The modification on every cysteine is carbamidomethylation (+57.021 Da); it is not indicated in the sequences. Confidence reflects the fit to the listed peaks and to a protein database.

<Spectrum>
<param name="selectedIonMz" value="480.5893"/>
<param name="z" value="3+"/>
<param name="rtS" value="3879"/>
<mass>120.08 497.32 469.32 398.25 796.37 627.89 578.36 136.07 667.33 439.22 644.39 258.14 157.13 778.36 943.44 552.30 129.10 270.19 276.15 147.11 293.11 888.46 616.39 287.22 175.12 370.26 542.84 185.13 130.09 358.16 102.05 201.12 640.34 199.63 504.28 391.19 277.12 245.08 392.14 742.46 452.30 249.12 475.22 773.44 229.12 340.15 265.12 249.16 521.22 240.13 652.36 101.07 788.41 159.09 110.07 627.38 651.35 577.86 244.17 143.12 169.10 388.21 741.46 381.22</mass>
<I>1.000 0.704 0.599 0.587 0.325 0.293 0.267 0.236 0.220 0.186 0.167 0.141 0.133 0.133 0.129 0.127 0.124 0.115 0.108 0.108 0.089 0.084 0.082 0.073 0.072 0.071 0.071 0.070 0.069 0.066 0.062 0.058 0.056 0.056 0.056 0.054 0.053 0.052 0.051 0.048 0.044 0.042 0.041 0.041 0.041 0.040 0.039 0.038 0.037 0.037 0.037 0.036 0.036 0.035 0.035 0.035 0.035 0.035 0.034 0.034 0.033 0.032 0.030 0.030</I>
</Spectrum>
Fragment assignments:
147.11	y1
276.15	y2
439.22	y3
552.30	y4
667.33	y5
796.37	y6
943.44	y7
270.19	b2
398.25	b3
199.63	b3²⁺
497.32	b4
644.39	b5
773.44	b6
888.46	b7
129.10	y1-H2O
130.09	y1-NH3
258.14	y2-H2O
778.36	y6-H2O
381.22	b3-NH3
370.26	a3
469.32	a4
616.39	a5
201.12	int. DL-CO
229.12	int. DL
245.08	int. ED
249.12	int. FE-CO
265.12	int. YE-CO
277.12	int. FE
293.11	int. YE
340.15	int. EDL-H2O
358.16	int. EDL
392.14	int. FED
521.22	int. EDLY
101.07	imm Q
102.05	imm E
120.08	imm F
136.07	imm Y
Peptide call: RLQVFEDLYEK
Confidence: 99%
Other contenders: -
Modifications: none
Chemical formula: C66H102N16O20
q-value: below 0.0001
Protein match: threonine--tRNA ligase (TGME49_300260, S8EWL8)
Organism: Toxoplasma gondii
Residues whose order the peaks leave open: R1-L2
Probably co-isolated: RLEPSGFFLESR, charge 3, m/z 479.92; its peaks: y1 175.12, y3 391.19, y4 504.28, b6 640.34, y5 651.35

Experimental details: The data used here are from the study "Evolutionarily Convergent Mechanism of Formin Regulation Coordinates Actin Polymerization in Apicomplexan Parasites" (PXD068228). Sample: Toxoplasma gondii ME49. Sample details: strain: ME49; extract: in-gel tryptic digest. Proteins were subjected to digestion with trypsin. Data acquired on Orbitrap Eclipse.